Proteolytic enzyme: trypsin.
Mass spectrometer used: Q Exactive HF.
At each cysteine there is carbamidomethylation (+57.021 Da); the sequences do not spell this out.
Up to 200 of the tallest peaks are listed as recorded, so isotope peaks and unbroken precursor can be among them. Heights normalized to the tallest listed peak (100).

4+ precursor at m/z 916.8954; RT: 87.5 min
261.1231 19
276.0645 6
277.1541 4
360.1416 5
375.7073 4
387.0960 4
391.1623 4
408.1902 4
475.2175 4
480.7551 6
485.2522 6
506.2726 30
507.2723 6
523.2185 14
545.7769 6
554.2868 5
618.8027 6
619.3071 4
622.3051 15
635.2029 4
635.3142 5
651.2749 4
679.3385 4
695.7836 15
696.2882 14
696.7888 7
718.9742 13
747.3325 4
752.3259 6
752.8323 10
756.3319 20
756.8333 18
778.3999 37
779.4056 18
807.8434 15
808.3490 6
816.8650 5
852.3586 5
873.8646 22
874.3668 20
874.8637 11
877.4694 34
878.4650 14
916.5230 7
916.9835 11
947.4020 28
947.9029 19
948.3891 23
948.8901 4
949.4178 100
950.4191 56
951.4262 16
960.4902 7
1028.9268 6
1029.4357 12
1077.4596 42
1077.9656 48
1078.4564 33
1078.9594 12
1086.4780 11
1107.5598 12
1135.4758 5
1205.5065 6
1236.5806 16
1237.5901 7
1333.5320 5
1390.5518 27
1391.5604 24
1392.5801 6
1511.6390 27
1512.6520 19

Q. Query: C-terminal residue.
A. Arginine [R].

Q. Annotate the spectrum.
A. [(506.2726, "y4"), (635.3142, "y5 +E"), (852.3586, "y7 +GC"), (949.4178, "y8 +P"), (475.2175, "y8 2+"), (1086.4780, "y9 +H"), (1333.5320, "y11 +CS"), (1390.5518, "y12 +G"), (695.7836, "y12 2+"), (752.3259, "y13 2+ +I"), (873.8646, "y15 2+ +DQ"), (947.4020, "y16 2+ +F"), (1028.9268, "y17 2+ +Y"), (1077.4596, "y18 2+ +P"), (277.1541, "b2 +YL"), (485.2522, "b4 +AH"), (622.3051, "b5 +H"), (679.3385, "b6 +G"), (778.3999, "b7 +V"), (877.4694, "b8 +V"), (1107.5598, "b10 +TE"), (554.2868, "b10 2+"), (1236.5806, "b11 +E"), (618.8027, "b11 2+"), (1511.6390, "b13 +CD"), (756.3319, "b13 2+"), (807.8434, "y14-NH3 2+"), (960.4902, "b9-H2O"), (480.7551, "b9-H2O 2+"), (747.3325, "b13-H2O 2+"), (261.1231, "PY internal"), (276.0645, "CD internal"), (360.1416, "TEE internal"), (391.1623, "FDQ internal"), (408.1902, "PYF internal"), (523.2185, "DPYF internal"), (651.2749, "PYFDQ internal"), (507.2723, "y4 iso1"), (619.3071, "b11 2+ iso1"), (696.2882, "y12 2+ iso1"), (696.7888, "y12 2+ iso2"), (752.8323, "y13 2+ iso1"), (756.8333, "b13 2+ iso1"), (779.4056, "b7 iso1"), (808.3490, "y14-NH3 2+ iso1"), (874.3668, "y15 2+ iso1"), (874.8637, "y15 2+ iso2"), (878.4650, "b8 iso1"), (947.9029, "y16 2+ iso1"), (950.4191, "y8 iso1"), (951.4262, "y8 iso2"), (1029.4357, "y17 2+ iso1"), (1077.9656, "y18 2+ iso1"), (1237.5901, "b11 iso1"), (1391.5604, "y12 iso1"), (1512.6520, "b13 iso1")]

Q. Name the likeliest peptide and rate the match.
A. YLAHHGVVTEECDPYFDQIGCSHPGCEPAYR 99%